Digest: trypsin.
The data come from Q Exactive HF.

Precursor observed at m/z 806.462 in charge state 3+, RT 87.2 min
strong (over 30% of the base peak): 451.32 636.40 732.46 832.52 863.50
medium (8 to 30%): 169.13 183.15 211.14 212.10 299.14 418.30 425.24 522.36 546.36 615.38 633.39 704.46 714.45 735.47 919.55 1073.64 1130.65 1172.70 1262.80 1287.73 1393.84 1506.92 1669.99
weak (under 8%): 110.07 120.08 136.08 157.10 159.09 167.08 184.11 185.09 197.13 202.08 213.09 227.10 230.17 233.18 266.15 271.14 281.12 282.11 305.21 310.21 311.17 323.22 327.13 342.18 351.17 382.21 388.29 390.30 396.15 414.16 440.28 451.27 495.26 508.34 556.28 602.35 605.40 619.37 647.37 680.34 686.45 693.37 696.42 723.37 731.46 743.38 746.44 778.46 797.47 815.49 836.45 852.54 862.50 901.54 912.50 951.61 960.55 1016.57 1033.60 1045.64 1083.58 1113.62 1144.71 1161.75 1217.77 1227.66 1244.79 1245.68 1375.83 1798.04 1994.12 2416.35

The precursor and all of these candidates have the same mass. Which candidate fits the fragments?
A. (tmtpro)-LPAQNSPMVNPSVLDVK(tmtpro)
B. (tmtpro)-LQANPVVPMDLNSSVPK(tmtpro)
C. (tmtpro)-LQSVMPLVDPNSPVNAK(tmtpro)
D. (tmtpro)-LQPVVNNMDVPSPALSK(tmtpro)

The peptide is (tmtpro)-LQSVMPLVDPNSPVNAK(tmtpro) (C). b and y ions matched in the spectrum: 3 for A, 3 for B, 18 for C and 3 for D.

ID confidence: 99%
Fragment matches:
863.50,b5
732.46,b4
832.52,y5
636.40,y3
451.32,y1
1130.65,y8
633.39,b3
1287.73,b9
522.36,y2
1073.64,b7
714.45,b4-H2O
919.55,y6
425.24,internal PLVD
299.14,internal PNS
546.36,b2
418.30,b1
212.10,internal PN
615.38,b3-H2O
1172.70,b8
183.15,internal PL-CO
704.46,a4
735.47,y4
211.14,internal PL
169.13,internal PV-CO
1113.62,y8-NH3
1245.68,y9
305.21,tag ion
960.55,b6
197.13,internal PV
815.49,y5-NH3
1033.60,y7
414.16,internal DPNS
1045.64,a7
619.37,y3-NH3
311.17,internal PVN
310.21,internal PLV
281.12,internal PNS-H2O
451.27,y6-H2O(2+)
167.08,internal SP-H2O
185.09,internal SP
390.30,a1
202.08,internal NS
342.18,internal MPL
901.54,y6-H2O
327.13,internal DPN
1227.66,y9-H2O
495.26,internal PNSPV
1144.71,a8
213.09,internal DP
184.11,internal PN-CO
157.10,internal SP-CO
1016.57,y7-NH3
605.40,a3
382.21,internal PVNA